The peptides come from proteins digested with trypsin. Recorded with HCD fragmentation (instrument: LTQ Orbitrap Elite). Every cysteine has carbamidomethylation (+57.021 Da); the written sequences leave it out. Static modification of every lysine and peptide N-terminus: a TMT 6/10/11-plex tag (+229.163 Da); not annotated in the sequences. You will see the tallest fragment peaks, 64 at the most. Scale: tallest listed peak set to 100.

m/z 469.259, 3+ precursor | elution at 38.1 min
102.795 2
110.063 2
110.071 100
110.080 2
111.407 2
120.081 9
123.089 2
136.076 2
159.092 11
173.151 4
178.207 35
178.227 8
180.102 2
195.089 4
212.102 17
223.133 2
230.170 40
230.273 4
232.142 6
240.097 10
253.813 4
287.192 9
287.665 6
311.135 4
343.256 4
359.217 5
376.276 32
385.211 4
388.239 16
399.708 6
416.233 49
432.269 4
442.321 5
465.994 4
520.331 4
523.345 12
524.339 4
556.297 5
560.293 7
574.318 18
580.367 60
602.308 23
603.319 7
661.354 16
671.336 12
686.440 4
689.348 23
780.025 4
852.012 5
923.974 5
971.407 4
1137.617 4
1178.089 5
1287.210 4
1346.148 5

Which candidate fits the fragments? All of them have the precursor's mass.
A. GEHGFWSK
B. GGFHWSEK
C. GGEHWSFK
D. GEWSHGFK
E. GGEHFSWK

Option D, GEWSHGFK.

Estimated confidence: secure
Ion assignments: 110.071 -> immonium H, 120.081 -> immonium F, 159.092 -> immonium W, 195.089 -> internal HG, 230.170 -> intact tag, 287.192 -> b1, 359.217 -> y4++, 376.276 -> y1, 388.239 -> a2, 416.233 -> b2, 523.345 -> y2, 560.293 -> y7++, 574.318 -> a3, 580.367 -> y3, 602.308 -> b3, 661.354 -> a4, 671.336 -> b4-H2O, 689.348 -> b4